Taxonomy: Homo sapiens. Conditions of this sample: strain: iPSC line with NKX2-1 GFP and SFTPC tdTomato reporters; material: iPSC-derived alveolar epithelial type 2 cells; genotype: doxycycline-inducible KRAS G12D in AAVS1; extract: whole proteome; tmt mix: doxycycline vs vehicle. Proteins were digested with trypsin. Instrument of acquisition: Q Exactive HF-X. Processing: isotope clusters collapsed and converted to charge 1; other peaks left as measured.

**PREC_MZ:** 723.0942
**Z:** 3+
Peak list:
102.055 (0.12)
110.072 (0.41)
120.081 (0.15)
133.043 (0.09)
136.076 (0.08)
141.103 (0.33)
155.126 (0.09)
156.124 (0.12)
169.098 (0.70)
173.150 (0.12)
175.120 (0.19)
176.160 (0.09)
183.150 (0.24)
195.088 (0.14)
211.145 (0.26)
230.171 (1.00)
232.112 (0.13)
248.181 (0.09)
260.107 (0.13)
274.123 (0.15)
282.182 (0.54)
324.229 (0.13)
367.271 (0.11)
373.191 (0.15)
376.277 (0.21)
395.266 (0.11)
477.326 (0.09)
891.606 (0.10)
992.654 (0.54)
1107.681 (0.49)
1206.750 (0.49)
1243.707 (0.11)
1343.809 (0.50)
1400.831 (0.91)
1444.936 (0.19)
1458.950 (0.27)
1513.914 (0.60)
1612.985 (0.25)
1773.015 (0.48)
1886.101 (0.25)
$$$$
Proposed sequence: APIIC(cam)VLGHVDTGK(tmt)TK(tmt) (confident, 99%)
PTMs: carbamidomethylation on C5, a TMT 6/10/11-plex tag on K14 and a TMT 6/10/11-plex tag on K16
Precursor error: +0.3 ppm
Explained intensity: 86%
Protein's organism: Homo sapiens
Order not fixed by the main ion series: A1-P2, G13-K14
Peak labels: 110.072 -> imm(H), 133.043 -> imm(C(cam)), 141.103 -> a2, 169.098 -> b2, 183.150 -> internal PI-CO, 195.088 -> internal GH, 211.145 -> internal PI, 230.171 -> whole tag, 232.112 -> internal C(cam)V-CO, 260.107 -> internal C(cam)V, 274.123 -> internal IC(cam), 282.182 -> b3, 324.229 -> internal PII, 367.271 -> a4, 373.191 -> internal IC(cam)V, 376.277 -> y1, 395.266 -> b4, 477.326 -> y2, 891.606 -> y4, 992.654 -> y5, 1107.681 -> y6, 1206.750 -> y7, 1343.809 -> y8, 1400.831 -> y9, 1513.914 -> y10, 1612.985 -> y11, 1773.015 -> y12, 1886.101 -> y13